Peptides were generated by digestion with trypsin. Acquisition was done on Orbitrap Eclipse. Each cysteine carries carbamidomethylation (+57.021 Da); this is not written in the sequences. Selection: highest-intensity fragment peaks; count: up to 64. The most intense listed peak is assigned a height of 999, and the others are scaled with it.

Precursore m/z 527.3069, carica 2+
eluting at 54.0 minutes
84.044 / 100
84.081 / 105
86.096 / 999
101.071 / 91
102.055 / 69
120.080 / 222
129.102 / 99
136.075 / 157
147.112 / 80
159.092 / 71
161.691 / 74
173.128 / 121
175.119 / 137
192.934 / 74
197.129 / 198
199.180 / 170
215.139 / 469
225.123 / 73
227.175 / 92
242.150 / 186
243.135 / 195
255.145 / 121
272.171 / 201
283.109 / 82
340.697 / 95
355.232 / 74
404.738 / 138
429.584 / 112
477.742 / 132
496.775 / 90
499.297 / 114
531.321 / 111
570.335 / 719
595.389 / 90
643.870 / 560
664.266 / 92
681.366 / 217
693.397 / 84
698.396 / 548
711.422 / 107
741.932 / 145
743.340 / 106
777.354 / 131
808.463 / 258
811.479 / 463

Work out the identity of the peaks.
imm. E-H2O at 84.044 | imm. L/I at 86.096 | imm. Q at 101.071 | a_1 at 102.055 | y_1 at 175.119 | internal-LL-CO at 199.180 | a_2 at 215.139 | b_2-H2O at 225.123 | internal-LL at 227.175 | internal-LQ at 242.150 | b_2 at 243.135 | y_2-NH3 at 255.145 | y_2 at 272.171 | internal-LLQ at 355.232 | y_4 at 499.297 | y_5 at 570.335 | y_6-NH3 at 681.366 | y_6 at 698.396 | y_7 at 811.479

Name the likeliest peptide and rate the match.
ELLQANLPR, probability 0.99

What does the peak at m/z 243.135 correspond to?
It is b_2 at m/z 243.135: the first 2 residues (EL), charge 1+.

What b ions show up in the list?
b2.

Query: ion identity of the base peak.
What appears at m/z 86.096 is imm. L/I, namely the immonium ion of leucine or isoleucine.

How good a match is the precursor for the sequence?
The expected m/z is 527.3062, making the error +1.3 ppm.